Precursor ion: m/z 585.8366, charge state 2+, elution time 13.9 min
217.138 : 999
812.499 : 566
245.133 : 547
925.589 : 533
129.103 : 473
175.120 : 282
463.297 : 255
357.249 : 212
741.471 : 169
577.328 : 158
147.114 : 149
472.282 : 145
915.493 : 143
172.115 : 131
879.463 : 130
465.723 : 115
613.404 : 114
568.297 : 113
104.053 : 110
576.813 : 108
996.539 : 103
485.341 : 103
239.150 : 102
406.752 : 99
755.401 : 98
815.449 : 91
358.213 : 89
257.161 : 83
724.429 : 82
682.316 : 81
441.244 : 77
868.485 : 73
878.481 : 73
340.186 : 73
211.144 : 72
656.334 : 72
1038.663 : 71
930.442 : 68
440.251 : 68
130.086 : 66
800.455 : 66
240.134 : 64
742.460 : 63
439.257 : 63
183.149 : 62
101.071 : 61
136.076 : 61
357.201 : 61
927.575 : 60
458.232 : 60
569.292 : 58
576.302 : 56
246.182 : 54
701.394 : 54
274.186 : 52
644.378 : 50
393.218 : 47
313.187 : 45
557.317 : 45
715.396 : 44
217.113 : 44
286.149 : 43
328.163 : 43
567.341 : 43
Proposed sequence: VRDVGEVIQR (prob. 90%)
Mods: none; Molecular formula: C49H87N17O16; Mass error: +6.0 ppm; Explained intensity: 16%; Bond coverage: 8 of 9
Fragment assignments:
175.120,y1+
577.328,p-NH3++
915.493,y8+
996.539,b9+
239.150,b2-NH3+
755.401,b7+
868.485,b8+
656.334,b6+
800.455,y7+
101.071,imm(Q)
701.394,y6+
644.378,y5+
286.149,y2-NH3+
Further peaks fit a co-eluting peptide: MIIAQQKPIK/2 at m/z 585.36, with y1+ 147.114, b2+ 245.133, y3+ 357.249, b3+ 358.213, y4+ 485.341, y5+ 613.404, y7+ 812.499, y9+ 1038.663

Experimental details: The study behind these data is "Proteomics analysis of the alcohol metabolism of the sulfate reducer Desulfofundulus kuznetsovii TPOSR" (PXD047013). The biological material was derived from Desulfofundulus sp. TPOSR. Sample conditions: strain: TPOSR (DSM 110707); genome: GCF_011393055.1; material: cells; treatment: lactate (20 mM) as electron donor; time: mid-exponential phase. Enzyme: trypsin. Tandem mass spectra were obtained on Orbitrap Exploris 480 by means of HCD fragmentation.